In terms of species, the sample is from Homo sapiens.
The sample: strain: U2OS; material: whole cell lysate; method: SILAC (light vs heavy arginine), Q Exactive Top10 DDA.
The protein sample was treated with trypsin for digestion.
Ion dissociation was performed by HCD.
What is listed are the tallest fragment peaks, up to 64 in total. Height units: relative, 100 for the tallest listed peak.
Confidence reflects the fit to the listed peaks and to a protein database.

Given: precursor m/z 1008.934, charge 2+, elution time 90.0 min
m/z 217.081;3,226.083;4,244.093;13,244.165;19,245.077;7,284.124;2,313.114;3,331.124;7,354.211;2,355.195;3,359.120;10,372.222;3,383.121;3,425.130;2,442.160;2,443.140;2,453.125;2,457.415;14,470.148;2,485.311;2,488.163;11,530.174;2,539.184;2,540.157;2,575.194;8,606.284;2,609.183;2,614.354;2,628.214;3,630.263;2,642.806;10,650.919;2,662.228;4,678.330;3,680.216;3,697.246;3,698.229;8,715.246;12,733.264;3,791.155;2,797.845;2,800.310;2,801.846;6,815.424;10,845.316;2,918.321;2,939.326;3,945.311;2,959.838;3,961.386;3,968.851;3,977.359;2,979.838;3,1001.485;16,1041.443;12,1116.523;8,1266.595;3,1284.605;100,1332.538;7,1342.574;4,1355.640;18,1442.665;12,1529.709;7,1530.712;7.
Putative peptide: DENESSAPADGEGGSELQPK
Certainty: confident
Alternatives: none close
Modifications: none
Formula: C80H125N23O38
Share of listed intensity explained: 73%
Precursor neutral mass: 2015.853 Da
What each peak is: a2 = 217.081, internal EN-H2O = 226.083, internal EN = 244.093, y2 = 244.165, b2 = 245.077, internal PAD = 284.124, a3 = 331.124, y3-H2O = 354.211, y3-NH3 = 355.195, b3 = 359.120, y3 = 372.222, b4-H2O = 470.148, y4 = 485.311, b4 = 488.163, b5 = 575.194, y5 = 614.354, y13++ = 642.806, b6 = 662.228, y14++ = 678.330, b7-H2O = 715.246, b7 = 733.264, y8 = 815.424, y10 = 1001.485, y11 = 1116.523, y13-H2O = 1266.595, y13 = 1284.605, y14 = 1355.640, y15 = 1442.665, y16 = 1529.709, y16 isotope = 1530.712